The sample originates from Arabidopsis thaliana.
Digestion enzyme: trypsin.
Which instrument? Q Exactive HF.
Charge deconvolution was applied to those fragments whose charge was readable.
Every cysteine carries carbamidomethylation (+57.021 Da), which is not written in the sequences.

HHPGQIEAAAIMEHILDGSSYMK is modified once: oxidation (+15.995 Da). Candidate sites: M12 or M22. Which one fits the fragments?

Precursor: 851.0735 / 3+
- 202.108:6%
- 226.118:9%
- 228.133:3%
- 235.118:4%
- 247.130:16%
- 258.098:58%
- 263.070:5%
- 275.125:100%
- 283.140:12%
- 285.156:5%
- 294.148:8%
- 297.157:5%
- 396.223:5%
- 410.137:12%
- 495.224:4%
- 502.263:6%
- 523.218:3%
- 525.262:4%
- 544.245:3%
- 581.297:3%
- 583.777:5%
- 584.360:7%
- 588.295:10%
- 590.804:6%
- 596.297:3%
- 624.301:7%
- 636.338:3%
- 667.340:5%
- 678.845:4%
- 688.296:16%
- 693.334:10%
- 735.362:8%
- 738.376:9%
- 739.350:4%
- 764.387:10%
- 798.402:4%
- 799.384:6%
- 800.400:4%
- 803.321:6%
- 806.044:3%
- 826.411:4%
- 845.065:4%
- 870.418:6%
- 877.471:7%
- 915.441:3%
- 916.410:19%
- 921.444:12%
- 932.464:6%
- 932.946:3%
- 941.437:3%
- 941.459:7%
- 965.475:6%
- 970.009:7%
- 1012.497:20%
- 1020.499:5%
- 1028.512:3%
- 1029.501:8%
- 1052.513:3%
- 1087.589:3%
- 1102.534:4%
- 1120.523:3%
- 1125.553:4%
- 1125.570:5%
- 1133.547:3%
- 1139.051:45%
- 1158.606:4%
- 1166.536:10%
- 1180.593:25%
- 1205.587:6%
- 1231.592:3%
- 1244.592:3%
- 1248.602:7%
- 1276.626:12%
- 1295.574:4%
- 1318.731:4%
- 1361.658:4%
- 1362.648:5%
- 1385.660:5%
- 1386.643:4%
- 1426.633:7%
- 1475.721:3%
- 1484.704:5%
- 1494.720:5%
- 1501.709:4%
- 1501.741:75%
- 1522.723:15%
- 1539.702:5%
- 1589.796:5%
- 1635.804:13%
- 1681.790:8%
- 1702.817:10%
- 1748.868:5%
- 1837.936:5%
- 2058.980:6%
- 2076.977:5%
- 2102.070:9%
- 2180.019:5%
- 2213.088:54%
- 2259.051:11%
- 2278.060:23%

The site that agrees with y6 at 688.296, y8 at 916.410 and b14 at 1522.723 is M22 and not M12. Modified at M22: HHPGQIEAAAIMEHILDGSSYM[Oxidation]K.

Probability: 99%
Interpreted peaks: 275.125 b2, 2213.088 y21-CH4SO, 1139.051 y21++, 1012.497 b10, 916.410 y8, 247.130 a2, 688.296 y6, 1522.723 b14, 1635.804 b15, 283.140 int. PGQ, 2259.051 y21-H2O, 1166.536 y10, 693.334 b13++, 1029.501 y9, 1681.790 y15, 294.148 y2, 941.459 b9, 1426.633 y12, 624.301 y6-CH4SO, 932.464 b17++, 870.418 b8, 799.384 b7, 803.321 y7, 2180.019 y20, 396.223 int. PGQI, 1494.720 a14, 1385.660 b13, 1748.868 b16, 1539.702 y13, 583.777 y10++, 2076.977 b20-H2O, 1125.570 b11, 1295.574 y11, 525.262 int. PGQIE, 235.118 int. HP, 845.065 precursor-H2O+++, 941.437 y17++, 544.245 y4, 1120.523 b21-H2O++, 1475.721 y13-CH4SO, 1231.592 y11-CH4SO